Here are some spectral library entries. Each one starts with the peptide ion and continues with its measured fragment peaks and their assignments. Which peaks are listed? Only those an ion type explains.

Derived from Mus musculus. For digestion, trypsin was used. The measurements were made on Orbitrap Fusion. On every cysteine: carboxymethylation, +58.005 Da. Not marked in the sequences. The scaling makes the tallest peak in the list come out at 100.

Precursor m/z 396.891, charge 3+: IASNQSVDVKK
{129.102, 100%} <y1-H2O>
{130.086, 20%} <y1-NH3>
{131.081, 13%} <internal AS-CO>
{147.112, 38%} <y1>
{157.133, 64%} <a2>
{159.076, 12%} <internal AS>
{159.113, 11%} <internal SV-CO>
{185.128, 34%} <b2>
{187.107, 14%} <internal SV>
{202.082, 26%} <internal SN>
{228.171, 16%} <internal VK>
{243.109, 16%} <internal NQ>
{257.198, 13%} <y2-H2O>
{275.208, 55%} <y2>
{302.135, 16%} <internal SVD>
{330.141, 14%} <internal SNQ>
{374.276, 51%} <y3>
{393.725, 19%} <y7-NH3^2>
{401.205, 10%} <internal SVDV>
{459.256, 14%} <y8^2>
{489.303, 73%} <y4>
{494.260, 20%} <y9-NH3^2>
{502.773, 26%} <y9^2>
{538.289, 24%} <y10^2>
{588.372, 49%} <y5>
{675.403, 92%} <y6>
{786.438, 32%} <y7-NH3>
{803.462, 26%} <y7>
{917.506, 12%} <y8>
How sure: 99%

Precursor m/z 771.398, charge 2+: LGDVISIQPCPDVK
{246.182, 24%} <y2>
{272.122, 14%} <internal GDV>
{286.140, 65%} <b3>
{312.157, 17%} <internal PDV>
{357.214, 52%} <a4>
{385.208, 46%} <b4>
{458.259, 25%} <y4>
{471.152, 24%} <internal PCPD>
{716.330, 100%} <y6>
{827.363, 36%} <y7-NH3>
{957.457, 21%} <y8>
{1044.501, 79%} <y9>
{1157.575, 52%} <y10>
How sure: 99%